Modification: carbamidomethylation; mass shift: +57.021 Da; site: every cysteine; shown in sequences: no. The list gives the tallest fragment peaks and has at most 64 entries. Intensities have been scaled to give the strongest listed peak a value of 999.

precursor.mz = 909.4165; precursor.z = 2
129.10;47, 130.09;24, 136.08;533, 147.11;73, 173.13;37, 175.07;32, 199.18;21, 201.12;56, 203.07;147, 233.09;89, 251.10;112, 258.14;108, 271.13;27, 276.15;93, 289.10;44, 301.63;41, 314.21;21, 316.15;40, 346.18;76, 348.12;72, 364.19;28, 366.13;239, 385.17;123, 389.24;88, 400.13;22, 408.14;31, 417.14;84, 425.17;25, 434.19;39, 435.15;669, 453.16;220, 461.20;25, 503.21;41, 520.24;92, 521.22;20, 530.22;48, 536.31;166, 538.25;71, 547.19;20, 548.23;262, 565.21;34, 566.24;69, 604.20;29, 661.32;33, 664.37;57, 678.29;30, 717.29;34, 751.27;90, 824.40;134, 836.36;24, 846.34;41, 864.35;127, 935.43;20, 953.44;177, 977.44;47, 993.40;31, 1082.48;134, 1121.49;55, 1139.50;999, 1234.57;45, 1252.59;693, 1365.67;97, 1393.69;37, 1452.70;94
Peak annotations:
147.11: y1
276.15: y2
389.24: y3
536.31: y4
664.37: y5
824.40: y6
953.44: y7
1082.48: y8
1139.50: y9
1252.59: y10
1365.67: y11
1452.70: y12
203.07: b2
366.13: b3
453.16: b4
566.24: b5
129.10: y1-H2O
130.09: y1-NH3
258.14: y2-H2O
935.43: y7-H2O
1121.49: y9-H2O
1234.57: y10-H2O
348.12: b3-H2O
435.15: b4-H2O
548.23: b5-H2O
661.32: b6-H2O
175.07: a2
425.17: a4
538.25: a5
173.13: int(SI-CO)
201.12: int(SI)
233.09: int(YS-H2O)
251.10: int(YS)
289.10: int(CQ)
314.21: int(SIL)
346.18: int(YSI-H2O)
364.19: int(YSI)
565.21: int(ECQF)
136.08: Imm-Y
Rank 1: SDYSILGEECQFIEK - 99%
Monoisotopic mass: 1816.8189 Da
Matched intensity: 84%
Protein's organism: Xenopus laevis
Residues the ladder does not order: S1-D2

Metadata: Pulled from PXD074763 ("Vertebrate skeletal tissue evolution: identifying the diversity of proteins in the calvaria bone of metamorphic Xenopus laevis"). The sample material stems from Xenopus laevis. Sample conditions: material: calvaria bone (frontoparietal); time: stage NF60 (metamorphic tadpole). Enzyme: trypsin. For these measurements the instrument was Q Exactive HF-X. Where isotope peaks gave a fragment's charge, it was converted to its singly charged m/z.